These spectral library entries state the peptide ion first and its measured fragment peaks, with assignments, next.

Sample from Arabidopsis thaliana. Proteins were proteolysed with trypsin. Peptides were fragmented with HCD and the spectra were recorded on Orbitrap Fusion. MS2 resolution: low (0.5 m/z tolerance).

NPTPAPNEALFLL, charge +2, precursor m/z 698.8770
212.1	0.159 b2,
230.0	0.059,
233.2	0.345,
245.2	0.479 y2,
246.2	0.092,
261.1	0.257,
263.1	0.072,
296.1	0.059 b3-NH3,
313.2	0.088 b3,
341.2	0.142,
367.4	0.062,
377.1	0.095,
411.4	0.362,
412.2	0.076,
439.3	0.058,
446.8	0.501,
481.2	0.179 b5,
503.2	0.061,
509.2	0.118,
525.3	0.085,
549.3	0.081,
562.3	0.062,
580.3	0.155,
581.2	0.067,
590.2	0.058,
595.2	0.066,
622.3	0.081,
645.4	0.070,
662.3	0.114,
692.4	0.061 b7,
693.4	0.249,
707.3	0.068,
775.4	0.078,
776.5	0.102,
778.3	0.067,
786.4	0.085,
794.4	0.065,
804.3	0.114 b8-NH3,
807.3	0.081,
821.4	0.348 b8,
822.0	0.059,
822.4	0.102,
840.4	0.136,
874.4	0.134 b9-H2O,
875.3	0.163 b9-NH3,
876.4	0.086 b9-NH3 isotope,
891.5	0.073,
892.1	0.063,
892.5	0.833 b9,
893.4	0.382 b9 isotope,
894.5	0.089,
971.3	0.083,
987.5	0.083 y9 or b10-H2O,
988.4	0.278 b10-NH3,
989.5	0.127 b10-NH3 isotope,
1005.5	1.000 b10,
1006.5	0.523 b10 isotope,
1007.4	0.102,
1039.3	0.064,
1134.5	0.108 b11-H2O,
1135.6	0.161 b11-NH3,
1136.6	0.084 b11-NH3 isotope,
1152.6	0.329 b11,
1153.6	0.184 b11 isotope
Conf.: 99%

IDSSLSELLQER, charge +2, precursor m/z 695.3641
201.1	0.169 a2,
214.1	0.342,
215.0	0.059,
227.1	0.058,
229.1	0.322 b2,
230.0	0.052,
240.1	0.053,
243.1	0.054,
270.2	0.098,
272.1	0.092,
277.1	0.051,
288.2	0.060 a3,
290.1	0.045,
298.1	0.077 b3-H2O,
299.1	0.046,
304.2	0.094 y2,
310.2	0.060,
316.1	0.068 b3,
342.2	0.047,
357.2	0.078,
358.3	0.046,
359.2	0.076,
367.2	0.105,
370.1	0.056,
385.2	0.207 b4-H2O,
386.2	0.048,
403.2	0.096 b4,
432.2	0.132 y3,
470.4	0.051,
472.4	0.089,
498.2	0.072 b5-H2O,
510.3	0.046,
528.5	0.053,
530.3	0.058,
545.4	0.245 y4,
546.1	0.070,
550.1	0.053,
567.2	0.052,
585.3	0.047 b6-H2O,
612.4	0.058,
639.0	0.044 y11++,
658.4	0.284 y5,
659.3	0.124 y5 isotope,
686.5	0.105 p-H2O++,
725.3	0.059,
732.2	0.045 b7,
744.3	0.048,
766.4	0.085,
767.3	0.095,
787.4	0.329 y6,
788.3	0.096 y6 isotope,
856.6	0.051 y7-H2O,
857.4	0.050,
874.5	1.000 y7,
875.4	0.520 y7 isotope,
876.8	0.081,
987.5	0.308 y8,
988.7	0.159 y8 isotope,
1074.6	0.195 y9,
1075.5	0.113 y9 isotope,
1161.6	0.391 y10,
1162.5	0.134 y10 isotope,
1276.6	0.220 y11,
1277.6	0.180 y11 isotope
Conf.: 99%

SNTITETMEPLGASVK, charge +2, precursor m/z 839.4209
202.0	0.361 b2,
215.1	0.137,
228.2	0.076 y2-H2O,
257.2	0.073,
268.2	0.085,
275.2	0.084 a3,
285.1	0.676 b3-H2O,
286.1	0.172,
298.1	0.072,
303.2	0.630 b3,
304.2	0.074,
314.1	0.063,
332.0	0.062,
333.2	0.178 y3,
339.3	0.068,
341.2	0.066,
370.2	0.140,
371.2	0.106,
386.0	0.065,
398.2	0.248 b4-H2O,
399.3	0.082,
404.3	0.099 y4,
416.3	0.078 b4,
461.3	0.247 y5,
481.2	0.069,
482.2	0.062,
497.0	0.107,
499.2	0.085 b5-H2O,
500.2	0.074,
507.3	0.080,
515.2	0.094,
517.2	0.088 b5,
574.2	0.097 y6,
591.7	0.111,
629.2	0.068 b6-NH3,
653.4	0.065 y7-H2O,
671.4	0.844 y7,
672.0	0.106,
672.7	0.342,
685.3	0.063,
701.3	0.066,
712.2	0.087,
729.5	0.089,
730.3	0.105 b7-NH3,
782.4	0.127 y8-H2O,
783.4	0.063,
800.5	0.371 y8,
801.5	0.102 y8 isotope,
843.5	0.062,
912.4	0.063,
931.5	0.359 y9,
932.5	0.199 y9 isotope,
1032.6	0.591 y10,
1033.6	0.233 y10 isotope,
1143.7	0.082,
1161.6	0.387 y11,
1162.6	0.188 y11 isotope,
1244.6	0.089 y12-H2O,
1245.7	0.078 y12-H2O isotope,
1262.6	1.000 y12,
1263.7	0.730 y12 isotope,
1265.6	0.082,
1375.7	0.106 y13,
1376.6	0.081 y13 isotope
Conf.: 99%